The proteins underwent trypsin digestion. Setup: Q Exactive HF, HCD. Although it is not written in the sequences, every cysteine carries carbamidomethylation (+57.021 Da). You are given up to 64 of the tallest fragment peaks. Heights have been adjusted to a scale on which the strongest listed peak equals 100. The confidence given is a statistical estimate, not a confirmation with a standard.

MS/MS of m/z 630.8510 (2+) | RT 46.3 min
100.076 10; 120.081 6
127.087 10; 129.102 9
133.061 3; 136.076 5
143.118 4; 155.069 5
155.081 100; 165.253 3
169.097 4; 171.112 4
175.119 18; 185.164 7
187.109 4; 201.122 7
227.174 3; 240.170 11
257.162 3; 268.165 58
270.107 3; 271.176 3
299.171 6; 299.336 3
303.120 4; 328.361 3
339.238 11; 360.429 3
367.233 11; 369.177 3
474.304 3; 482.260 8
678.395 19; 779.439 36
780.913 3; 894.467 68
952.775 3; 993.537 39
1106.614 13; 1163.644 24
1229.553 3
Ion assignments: 175.119 y1+ +R | 474.304 y4+ +SLV | 678.395 y6+ +GF | 779.439 y7+ +T | 894.467 y8+ +D | 993.537 y9+ +V | 1106.614 y10+ +L | 1163.644 y11+ +G | 155.081 b2+ +PG | 268.165 b3+ +L | 367.233 b4+ +V | 482.260 b5+ +D | 257.162 y2-NH3+ | 127.087 a2+ | 240.170 a3+ | 339.238 a4+ | 143.118 internal-GL-CO | 171.112 internal-GL | 201.122 internal-SL | 120.081 imm F
Proposed sequence: PGLVDTGFSLVR [0.99]
Chemical formula: C57H93N15O17
Theoretical neutral mass: 1259.6874 Da
Precursor mass error: +0.0 ppm
Share of listed intensity explained: 84%
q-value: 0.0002
Measured neutral mass: 1259.687 Da
Stretches of unproven order: G7-F8, S9-V11